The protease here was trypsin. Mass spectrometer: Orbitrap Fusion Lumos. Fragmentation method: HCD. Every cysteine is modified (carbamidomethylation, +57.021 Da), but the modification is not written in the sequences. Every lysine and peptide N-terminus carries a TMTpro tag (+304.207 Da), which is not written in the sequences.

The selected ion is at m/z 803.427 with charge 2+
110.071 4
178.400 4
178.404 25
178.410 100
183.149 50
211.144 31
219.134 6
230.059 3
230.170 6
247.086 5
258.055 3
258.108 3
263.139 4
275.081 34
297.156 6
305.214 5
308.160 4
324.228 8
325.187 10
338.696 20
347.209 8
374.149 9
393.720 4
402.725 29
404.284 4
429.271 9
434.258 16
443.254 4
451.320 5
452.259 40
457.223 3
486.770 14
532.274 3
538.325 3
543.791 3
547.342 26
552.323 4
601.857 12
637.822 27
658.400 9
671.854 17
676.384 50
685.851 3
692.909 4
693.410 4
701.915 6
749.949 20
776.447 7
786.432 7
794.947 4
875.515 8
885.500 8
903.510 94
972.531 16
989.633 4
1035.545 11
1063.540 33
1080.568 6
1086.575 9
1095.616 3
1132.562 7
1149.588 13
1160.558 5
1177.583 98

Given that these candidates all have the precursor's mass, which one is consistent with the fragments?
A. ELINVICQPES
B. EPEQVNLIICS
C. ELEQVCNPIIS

Choice C, ELEQVCNPIIS.

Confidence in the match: 99%
Labelled peaks: 219.134 is y2; 429.271 is y4; 434.258 is b1; 547.342 is b2; 676.384 is b3; 903.510 is b5; 1063.540 is b6; 1177.583 is b7; 786.432 is b4-18; 885.500 is b5-18; 1160.558 is b7-17; 875.515 is a5; 1035.545 is a6; 1149.588 is a7; 324.228 is int PII; 325.187 is int NPI; 374.149 is int VCN; 305.214 is whole tag